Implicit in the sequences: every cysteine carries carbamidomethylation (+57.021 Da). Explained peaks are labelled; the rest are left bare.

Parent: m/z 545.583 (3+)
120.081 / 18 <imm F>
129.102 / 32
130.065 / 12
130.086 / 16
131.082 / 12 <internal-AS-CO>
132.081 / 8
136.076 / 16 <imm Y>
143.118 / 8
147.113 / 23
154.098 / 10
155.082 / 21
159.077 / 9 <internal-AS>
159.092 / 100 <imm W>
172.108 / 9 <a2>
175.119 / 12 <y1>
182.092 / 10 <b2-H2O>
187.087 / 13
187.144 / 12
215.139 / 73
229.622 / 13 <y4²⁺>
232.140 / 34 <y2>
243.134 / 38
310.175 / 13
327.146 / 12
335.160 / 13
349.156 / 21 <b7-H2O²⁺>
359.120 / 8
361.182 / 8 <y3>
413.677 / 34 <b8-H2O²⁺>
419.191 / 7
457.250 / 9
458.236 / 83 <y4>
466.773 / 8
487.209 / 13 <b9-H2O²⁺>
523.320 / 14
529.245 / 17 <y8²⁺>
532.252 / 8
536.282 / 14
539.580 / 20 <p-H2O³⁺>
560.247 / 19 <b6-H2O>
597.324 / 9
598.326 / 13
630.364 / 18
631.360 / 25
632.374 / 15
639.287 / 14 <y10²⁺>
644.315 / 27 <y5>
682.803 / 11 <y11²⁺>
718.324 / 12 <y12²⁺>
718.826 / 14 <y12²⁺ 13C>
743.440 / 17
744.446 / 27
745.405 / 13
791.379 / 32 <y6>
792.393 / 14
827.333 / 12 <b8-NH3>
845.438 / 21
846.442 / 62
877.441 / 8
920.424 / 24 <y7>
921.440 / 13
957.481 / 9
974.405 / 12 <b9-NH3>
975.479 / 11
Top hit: QAASGYHEFWPEGR
ID confidence: near certain, 99%
Elemental formula: C74H99N21O22; Bond coverage: 11 of 13; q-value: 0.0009; Neutral mass: 1633.727 Da; Peptide ends: one end was not made by the enzyme

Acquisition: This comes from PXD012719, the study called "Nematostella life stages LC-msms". Sample organism: Nematostella vectensis. For digestion, trypsin was used. Peptides were fragmented with HCD and the spectra were recorded on Q Exactive.